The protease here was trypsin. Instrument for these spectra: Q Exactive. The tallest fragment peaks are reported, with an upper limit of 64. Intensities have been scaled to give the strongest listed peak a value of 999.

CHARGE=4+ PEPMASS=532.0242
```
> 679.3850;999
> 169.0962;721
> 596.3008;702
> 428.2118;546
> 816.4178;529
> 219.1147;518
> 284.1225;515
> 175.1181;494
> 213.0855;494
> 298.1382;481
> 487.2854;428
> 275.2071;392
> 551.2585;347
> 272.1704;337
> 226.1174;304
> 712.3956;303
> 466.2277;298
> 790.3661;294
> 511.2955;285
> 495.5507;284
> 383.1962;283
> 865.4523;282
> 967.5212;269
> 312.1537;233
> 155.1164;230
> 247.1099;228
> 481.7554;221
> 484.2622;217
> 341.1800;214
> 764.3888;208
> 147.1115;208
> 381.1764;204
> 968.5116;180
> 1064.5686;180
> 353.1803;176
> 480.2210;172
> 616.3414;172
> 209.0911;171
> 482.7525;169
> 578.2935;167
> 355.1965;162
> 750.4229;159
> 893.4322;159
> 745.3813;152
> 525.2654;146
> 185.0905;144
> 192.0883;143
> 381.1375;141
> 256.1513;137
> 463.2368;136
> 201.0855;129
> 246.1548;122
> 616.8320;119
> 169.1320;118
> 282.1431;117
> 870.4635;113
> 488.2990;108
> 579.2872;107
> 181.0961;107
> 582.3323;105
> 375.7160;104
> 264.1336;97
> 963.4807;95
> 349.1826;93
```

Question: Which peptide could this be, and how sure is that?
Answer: KSPDPAPAEPAPPSAPQPDKK, high, 99%

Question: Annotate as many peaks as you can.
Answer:
ion	m/z
y1	147.1115
y2	275.2071
y4	487.2854
y6	712.3956
y8	870.4635
y9	967.5212
y9²⁺	484.2622
y10	1064.5686
y12²⁺	616.8320
b4	428.2118
b5	525.2654
b6	596.3008
b8	764.3888
b9	893.4322
b6-H2O	578.2935
internal PPS-H2O	264.1336
internal PPS	282.1431
internal DPA	284.1225
internal PAE	298.1382
internal PDK	341.1800
internal APPS	353.1803
internal PDPA	381.1764
internal PAPAE	466.2277